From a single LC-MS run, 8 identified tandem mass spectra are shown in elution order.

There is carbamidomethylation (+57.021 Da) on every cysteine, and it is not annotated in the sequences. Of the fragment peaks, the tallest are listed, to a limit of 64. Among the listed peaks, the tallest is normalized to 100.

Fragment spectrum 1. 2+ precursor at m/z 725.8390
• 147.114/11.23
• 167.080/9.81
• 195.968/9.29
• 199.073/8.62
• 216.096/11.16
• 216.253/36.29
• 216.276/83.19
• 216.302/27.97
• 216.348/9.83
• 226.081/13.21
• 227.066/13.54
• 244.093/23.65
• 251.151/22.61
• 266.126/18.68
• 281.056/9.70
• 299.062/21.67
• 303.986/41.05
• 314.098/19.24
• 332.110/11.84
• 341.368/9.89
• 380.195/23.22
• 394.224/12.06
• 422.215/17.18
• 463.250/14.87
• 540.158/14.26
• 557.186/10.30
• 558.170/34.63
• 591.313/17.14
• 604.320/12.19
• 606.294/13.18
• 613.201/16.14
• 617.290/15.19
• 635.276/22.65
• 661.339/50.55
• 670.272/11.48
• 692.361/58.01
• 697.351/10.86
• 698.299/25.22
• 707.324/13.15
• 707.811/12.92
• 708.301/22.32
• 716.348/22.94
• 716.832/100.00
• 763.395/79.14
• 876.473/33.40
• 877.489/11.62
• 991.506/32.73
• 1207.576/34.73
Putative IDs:
  QDSEDLATQSAASK 99%
Molecular formula: C57H95N17O27
Interpreted peaks: 147.114 [y1], 463.250 [y5], 591.313 [y6], 692.361 [y7], 763.395 [y8], 876.473 [y9], 991.506 [y10], 1207.576 [y12], 244.093 [b2], 226.081 [b2-H2O], 227.066 [b2-NH3], 314.098 [b3-NH3], 557.186 [b5-H2O], 558.170 [b5-NH3], 670.272 [b6-H2O], 216.096 [a2], 716.832 [prec-H2O++], 332.110 [internal-DSE]

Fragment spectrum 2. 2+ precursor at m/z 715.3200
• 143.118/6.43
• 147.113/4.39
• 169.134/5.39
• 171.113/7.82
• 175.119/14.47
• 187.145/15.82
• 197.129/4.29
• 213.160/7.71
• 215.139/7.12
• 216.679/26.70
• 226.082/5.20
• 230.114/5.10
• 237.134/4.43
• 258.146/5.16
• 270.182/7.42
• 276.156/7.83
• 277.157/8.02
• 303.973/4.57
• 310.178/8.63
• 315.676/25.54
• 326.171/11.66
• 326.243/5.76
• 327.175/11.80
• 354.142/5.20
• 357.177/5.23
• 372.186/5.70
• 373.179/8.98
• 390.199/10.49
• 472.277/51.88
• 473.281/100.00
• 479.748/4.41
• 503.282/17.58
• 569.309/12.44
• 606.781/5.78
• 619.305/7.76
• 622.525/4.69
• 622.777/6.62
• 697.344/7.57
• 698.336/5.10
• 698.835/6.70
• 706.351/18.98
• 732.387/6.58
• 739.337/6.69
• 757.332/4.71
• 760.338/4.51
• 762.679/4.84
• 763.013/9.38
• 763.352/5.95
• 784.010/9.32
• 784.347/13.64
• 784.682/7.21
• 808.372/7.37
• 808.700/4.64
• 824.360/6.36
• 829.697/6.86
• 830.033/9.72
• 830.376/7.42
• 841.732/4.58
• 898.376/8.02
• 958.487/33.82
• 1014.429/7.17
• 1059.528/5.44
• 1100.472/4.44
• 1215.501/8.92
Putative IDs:
  TLDTTGCMSSQTK 90%
Molecular formula: C55H96N16O24S2
Interpreted peaks: 147.113 [y1], 898.376 [y8], 1100.472 [y10], 1215.501 [y11], 215.139 [b2], 197.129 [b2-H2O], 187.145 [a2]
Further peaks fit a co-eluting peptide: QNQTPELGEASQK [z=2] - 619.305 [y6], 732.387 [y7], 958.487 [y9], 1059.528 [y10]

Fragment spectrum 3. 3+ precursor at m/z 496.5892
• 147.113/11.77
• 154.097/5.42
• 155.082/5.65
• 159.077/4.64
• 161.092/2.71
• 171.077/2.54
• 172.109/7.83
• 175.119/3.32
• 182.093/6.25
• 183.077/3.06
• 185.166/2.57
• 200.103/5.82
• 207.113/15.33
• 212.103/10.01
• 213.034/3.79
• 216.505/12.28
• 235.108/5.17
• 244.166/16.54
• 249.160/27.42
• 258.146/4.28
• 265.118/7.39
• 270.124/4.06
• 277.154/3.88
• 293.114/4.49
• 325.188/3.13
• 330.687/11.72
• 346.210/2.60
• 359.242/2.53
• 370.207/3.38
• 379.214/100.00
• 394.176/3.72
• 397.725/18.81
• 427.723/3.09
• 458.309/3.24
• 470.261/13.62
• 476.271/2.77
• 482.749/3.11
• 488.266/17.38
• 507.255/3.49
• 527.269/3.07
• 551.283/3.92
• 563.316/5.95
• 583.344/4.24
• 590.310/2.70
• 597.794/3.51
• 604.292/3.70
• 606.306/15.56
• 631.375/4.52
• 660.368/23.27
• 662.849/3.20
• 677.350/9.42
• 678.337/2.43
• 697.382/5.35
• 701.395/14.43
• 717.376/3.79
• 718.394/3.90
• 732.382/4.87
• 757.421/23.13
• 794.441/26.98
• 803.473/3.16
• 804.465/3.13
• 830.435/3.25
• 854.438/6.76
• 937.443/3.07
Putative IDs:
  YISAAQHLEEAQK 99%
Molecular formula: C65H102N18O22
Interpreted peaks: 147.113 [y1], 346.210 [y3], 604.292 [y5], 717.376 [y6], 854.438 [y7], 427.723 [y7++], 527.269 [y9++], 606.306 [y11++], 662.849 [y12++], 277.154 [b2], 507.255 [b9++], 258.146 [y2-NH3], 482.749 [y8-H2O++], 597.794 [y11-NH3++], 249.160 [a2]

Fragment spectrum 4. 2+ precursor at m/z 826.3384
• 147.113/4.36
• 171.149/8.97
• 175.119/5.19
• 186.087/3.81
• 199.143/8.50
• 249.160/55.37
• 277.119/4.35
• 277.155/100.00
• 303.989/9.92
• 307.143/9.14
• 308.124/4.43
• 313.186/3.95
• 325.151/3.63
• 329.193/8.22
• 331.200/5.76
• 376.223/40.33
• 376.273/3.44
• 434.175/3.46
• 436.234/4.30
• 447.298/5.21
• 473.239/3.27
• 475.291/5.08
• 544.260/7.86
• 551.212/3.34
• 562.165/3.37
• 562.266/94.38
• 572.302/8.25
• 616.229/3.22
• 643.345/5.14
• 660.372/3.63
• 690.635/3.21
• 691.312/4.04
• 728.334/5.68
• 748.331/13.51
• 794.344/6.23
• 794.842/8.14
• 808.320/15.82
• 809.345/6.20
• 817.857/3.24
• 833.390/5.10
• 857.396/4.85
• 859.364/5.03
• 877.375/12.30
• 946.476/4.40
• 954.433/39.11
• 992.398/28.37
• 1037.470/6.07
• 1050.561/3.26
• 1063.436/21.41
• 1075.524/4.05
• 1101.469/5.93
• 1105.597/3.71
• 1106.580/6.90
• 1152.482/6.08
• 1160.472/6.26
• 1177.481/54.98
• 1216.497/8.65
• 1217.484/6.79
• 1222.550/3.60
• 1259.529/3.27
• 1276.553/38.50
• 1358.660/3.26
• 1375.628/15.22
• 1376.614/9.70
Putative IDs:
  SGYQDM[Oxidation]PEYENFR 90%
Molecular formula: C71H98N18O26S
Interpreted peaks: 175.119 [y1], 436.234 [y3], 728.334 [y5], 954.433 [y7], 1101.469 [y8], 1216.497 [y9], 308.124 [b3], 551.212 [b5], 1037.470 [y8-CH4SO], 794.344 [prec-CH4SO++], 794.842 [prec-CH4SO++ iso1]
Further peaks fit a co-eluting peptide: YLVVNADEGEPGTCK [z=2] - 147.113 [y1], 277.155 [b2], 307.143 [y2], 376.223 [b3], 475.291 [b4], 562.266 [y5], 660.372 [b6], 691.312 [y6], 748.331 [y7], 877.375 [y8], 992.398 [y9], 1063.436 [y10], 1177.481 [y11], 1276.553 [y12]

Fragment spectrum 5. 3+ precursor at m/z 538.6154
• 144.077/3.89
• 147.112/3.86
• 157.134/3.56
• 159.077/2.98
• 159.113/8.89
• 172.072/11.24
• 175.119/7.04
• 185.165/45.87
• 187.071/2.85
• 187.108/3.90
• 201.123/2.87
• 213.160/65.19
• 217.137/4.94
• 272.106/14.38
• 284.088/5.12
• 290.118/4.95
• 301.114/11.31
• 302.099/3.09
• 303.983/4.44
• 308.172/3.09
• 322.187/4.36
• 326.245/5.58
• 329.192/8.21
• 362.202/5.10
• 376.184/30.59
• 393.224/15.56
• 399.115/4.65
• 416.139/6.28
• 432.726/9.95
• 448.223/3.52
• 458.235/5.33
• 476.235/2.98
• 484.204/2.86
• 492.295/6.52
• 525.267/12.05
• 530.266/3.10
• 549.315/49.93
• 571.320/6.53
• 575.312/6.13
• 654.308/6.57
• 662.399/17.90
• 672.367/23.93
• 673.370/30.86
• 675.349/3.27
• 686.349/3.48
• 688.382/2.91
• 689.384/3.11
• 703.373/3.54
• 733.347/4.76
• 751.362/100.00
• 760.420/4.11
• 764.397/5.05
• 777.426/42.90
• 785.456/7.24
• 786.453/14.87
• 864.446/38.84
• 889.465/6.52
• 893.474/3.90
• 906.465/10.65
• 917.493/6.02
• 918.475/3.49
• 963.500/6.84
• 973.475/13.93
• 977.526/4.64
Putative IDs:
  GHIIVDEFQNTNVK 90%
Molecular formula: C71H112N20O23
Interpreted peaks: 147.112 [y1], 575.312 [y5], 703.373 [y6], 308.172 [b3], 764.397 [b7], 686.349 [y6-NH3]
Further peaks fit a co-eluting peptide: GTMITIEGPR [z=2] - 159.077 [b2], 175.119 [y1], 290.118 [b3], 329.192 [y3], 458.235 [y4], 571.320 [y5], 672.367 [y6], 785.456 [y7]

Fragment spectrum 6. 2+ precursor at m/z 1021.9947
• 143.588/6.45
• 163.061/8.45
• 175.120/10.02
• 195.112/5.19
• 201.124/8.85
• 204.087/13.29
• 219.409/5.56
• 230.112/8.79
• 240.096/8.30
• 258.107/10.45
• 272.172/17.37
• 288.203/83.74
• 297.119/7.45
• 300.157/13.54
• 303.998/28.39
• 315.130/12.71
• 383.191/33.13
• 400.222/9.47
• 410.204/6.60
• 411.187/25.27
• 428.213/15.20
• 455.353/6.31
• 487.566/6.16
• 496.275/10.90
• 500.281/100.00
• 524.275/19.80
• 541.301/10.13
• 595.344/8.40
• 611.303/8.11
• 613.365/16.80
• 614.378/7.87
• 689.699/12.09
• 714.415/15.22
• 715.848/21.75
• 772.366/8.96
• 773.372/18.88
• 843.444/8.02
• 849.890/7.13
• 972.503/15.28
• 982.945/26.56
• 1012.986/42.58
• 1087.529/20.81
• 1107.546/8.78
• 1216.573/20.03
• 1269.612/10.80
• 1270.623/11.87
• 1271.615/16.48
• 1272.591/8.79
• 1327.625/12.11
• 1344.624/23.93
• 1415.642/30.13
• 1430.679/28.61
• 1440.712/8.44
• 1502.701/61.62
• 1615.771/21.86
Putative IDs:
  QEGLLSAQEDEETLPDIR 99%
Molecular formula: C85H139N23O35
Interpreted peaks: 175.120 [y1], 288.203 [y2], 500.281 [y4], 613.365 [y5], 714.415 [y6], 843.444 [y7], 972.503 [y8], 1087.529 [y9], 1216.573 [y10], 1344.624 [y11], 1415.642 [y12], 1502.701 [y13], 1615.771 [y14], 258.107 [b2], 315.130 [b3], 428.213 [b4], 541.301 [b5], 1327.625 [y11-NH3], 240.096 [b2-H2O], 297.119 [b3-H2O], 410.204 [b4-H2O], 411.187 [b4-NH3], 524.275 [b5-NH3], 611.303 [b6-NH3], 230.112 [a2], 400.222 [a4], 1012.986 [prec-H2O++], 201.124 [internal-LS], 300.157 [internal-EGL]

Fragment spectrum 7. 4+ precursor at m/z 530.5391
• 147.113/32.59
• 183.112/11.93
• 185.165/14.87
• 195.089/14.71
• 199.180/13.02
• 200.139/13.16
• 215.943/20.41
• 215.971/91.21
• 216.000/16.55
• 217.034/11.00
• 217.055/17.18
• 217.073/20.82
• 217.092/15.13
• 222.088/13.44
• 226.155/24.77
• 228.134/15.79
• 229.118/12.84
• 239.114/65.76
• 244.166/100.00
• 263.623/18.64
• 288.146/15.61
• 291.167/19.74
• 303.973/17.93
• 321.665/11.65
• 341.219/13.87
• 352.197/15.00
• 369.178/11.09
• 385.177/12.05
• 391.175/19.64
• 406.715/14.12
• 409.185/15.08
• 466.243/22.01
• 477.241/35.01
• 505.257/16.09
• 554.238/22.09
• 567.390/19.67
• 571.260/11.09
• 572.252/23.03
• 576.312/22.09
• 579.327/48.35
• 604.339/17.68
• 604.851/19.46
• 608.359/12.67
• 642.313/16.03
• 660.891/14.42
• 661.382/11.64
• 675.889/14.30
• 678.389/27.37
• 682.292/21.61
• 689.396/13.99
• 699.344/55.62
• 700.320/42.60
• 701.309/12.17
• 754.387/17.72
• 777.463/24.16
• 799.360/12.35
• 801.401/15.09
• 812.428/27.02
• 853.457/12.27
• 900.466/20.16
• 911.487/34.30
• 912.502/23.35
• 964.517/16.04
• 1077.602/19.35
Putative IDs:
  EAHAYQVLENIHFPLIPK 90%
Molecular formula: C100H151N25O26
Interpreted peaks: 147.113 [y1], 244.166 [y2], 567.390 [y5], 604.339 [y10++], 660.891 [y11++], 409.185 [b4], 572.252 [b5], 799.360 [b7], 226.155 [y2-H2O], 391.175 [b4-H2O], 554.238 [b5-H2O], 682.292 [b6-H2O], 341.219 [internal-QVL]

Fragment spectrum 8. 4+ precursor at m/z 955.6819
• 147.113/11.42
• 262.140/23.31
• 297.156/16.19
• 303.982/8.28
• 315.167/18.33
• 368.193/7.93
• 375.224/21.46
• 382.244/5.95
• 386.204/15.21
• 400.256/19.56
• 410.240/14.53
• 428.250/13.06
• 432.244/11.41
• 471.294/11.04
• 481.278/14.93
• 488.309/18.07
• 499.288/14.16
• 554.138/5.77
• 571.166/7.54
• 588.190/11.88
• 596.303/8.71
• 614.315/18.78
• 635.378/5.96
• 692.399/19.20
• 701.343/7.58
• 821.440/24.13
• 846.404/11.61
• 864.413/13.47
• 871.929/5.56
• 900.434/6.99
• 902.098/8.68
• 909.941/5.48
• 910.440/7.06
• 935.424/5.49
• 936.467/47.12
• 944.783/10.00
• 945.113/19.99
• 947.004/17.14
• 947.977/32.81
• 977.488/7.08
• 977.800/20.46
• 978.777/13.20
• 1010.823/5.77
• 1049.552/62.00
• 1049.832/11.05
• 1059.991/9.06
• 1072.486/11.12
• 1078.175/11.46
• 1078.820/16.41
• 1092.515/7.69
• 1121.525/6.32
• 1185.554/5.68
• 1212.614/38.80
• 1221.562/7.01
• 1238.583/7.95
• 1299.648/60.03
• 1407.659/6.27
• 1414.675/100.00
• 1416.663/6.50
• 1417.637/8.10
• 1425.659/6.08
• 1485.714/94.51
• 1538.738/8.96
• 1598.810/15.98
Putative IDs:
  DDNNESDVVENLDEIYHTGTFVQIHEMQDLGDK 90%
Molecular formula: C161H243N43O63S
Interpreted peaks: 147.113 [y1], 262.140 [y2], 432.244 [y4], 935.424 [y8], 1072.486 [y9], 1185.554 [y10], 909.941 [y16++], 1059.991 [y18++], 1238.583 [y21++], 1416.663 [y24++], 944.783 [y24+++], 977.800 [y25+++], 1010.823 [y26+++], 1078.175 [y28+++], 588.190 [b5], 1407.659 [y24-H2O++], 571.166 [b5-NH3], 910.440 [y16++ iso1], 945.113 [y24+++ iso1]

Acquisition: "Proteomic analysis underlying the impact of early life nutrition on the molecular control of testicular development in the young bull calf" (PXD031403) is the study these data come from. The biological material was derived from Bos taurus. Testis tissue homogenized, digested with PreOmics iST kit; label-free DDA on Q Exactive HF-X with M-Class UPLC, C18 column, 85 min gradient. Recorded for this sample: material: testes parenchyma. Proteins were proteolysed with trypsin. Spectra were acquired by HCD fragmentation.